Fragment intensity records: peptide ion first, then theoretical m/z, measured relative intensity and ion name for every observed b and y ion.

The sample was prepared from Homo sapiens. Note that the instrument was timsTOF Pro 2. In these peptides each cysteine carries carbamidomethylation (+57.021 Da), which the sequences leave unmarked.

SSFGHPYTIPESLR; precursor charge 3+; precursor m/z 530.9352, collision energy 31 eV
288.203 9 y2
301.169 12 y5++
375.235 6 y3
439.196 9 b8++
504.278 16 y4
516.220 18 b5
538.293 16 y9++
601.330 100 y5
613.273 6 b6
708.867 9 y12++
714.414 9 y6
752.383 18 y13++
776.336 7 b7
815.462 8 y7
877.384 24 b8
978.525 4 y8
990.468 5 b9
1075.578 10 y9

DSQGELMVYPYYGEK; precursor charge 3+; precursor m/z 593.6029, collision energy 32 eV
276.155 49 y2
378.682 54 y6++
388.146 39 b4
460.213 29 y7++
496.240 33 y4
517.189 41 b5
575.268 4 y9++
630.273 64 b6
659.304 38 y5
756.356 100 y6
761.313 78 b7
832.387 51 y14++
860.382 40 b8
919.420 40 y7
1018.488 40 y8

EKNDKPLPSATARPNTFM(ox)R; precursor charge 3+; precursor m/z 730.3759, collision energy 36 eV
372.188 46 b3
469.223 63 y3
469.237 62 y7++
487.215 64 b4
505.269 35 b9++
615.310 27 b5
682.841 71 y12++
712.362 48 b6
739.383 11 y13++
781.366 37 y6
787.909 100 y14++
825.446 24 b7
851.956 89 y15++
909.470 55 y16++
966.491 60 y17++

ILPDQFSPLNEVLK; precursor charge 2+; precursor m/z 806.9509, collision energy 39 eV
260.197 96 y2
488.308 57 y4
567.314 100 b5
602.351 66 y5
714.382 47 b6
812.488 85 y7
899.520 68 y8
1011.551 67 b9
1046.588 87 y9
1174.647 38 y10
1289.674 33 y11
1386.726 49 y12

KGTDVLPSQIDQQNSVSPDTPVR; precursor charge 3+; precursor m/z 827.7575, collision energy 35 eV
342.687 43 y6++
371.240 35 y3
386.203 27 y7++
402.198 23 b4
472.288 24 y4
501.267 49 b5
520.293 58 b10++
577.806 65 b11++
600.304 35 y11++
614.351 91 b6
684.367 100 y6
705.865 57 b13++
711.404 19 b7
721.847 37 y13++
762.886 66 b14++
771.400 88 y7
798.436 33 b8
806.402 31 b15++
855.936 31 b16++
870.468 35 y8
899.453 30 b17++
926.494 33 b9
934.461 34 y17++
957.500 28 y9
1039.578 22 b10
1056.016 44 b20++
1071.543 27 y10
1154.605 16 b11
1199.601 39 y11
1282.664 13 b12
1327.660 28 y12

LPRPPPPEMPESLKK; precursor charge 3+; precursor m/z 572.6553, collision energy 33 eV
329.705 89 b6++
388.292 32 y3
416.733 76 y7++
442.753 53 b8++
604.366 38 y5
658.404 34 b6
701.419 38 y6
753.411 100 y13++
832.460 10 y7
884.499 52 b8
1015.539 29 b9

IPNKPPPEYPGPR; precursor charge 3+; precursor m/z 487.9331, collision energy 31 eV
329.193 52 y3
426.246 56 y4
456.732 81 y8++
505.259 100 y9++
589.309 56 y5
626.328 56 y11++
718.352 68 y6
815.405 65 y7
912.457 56 y8
1009.510 50 y9
1137.605 44 y10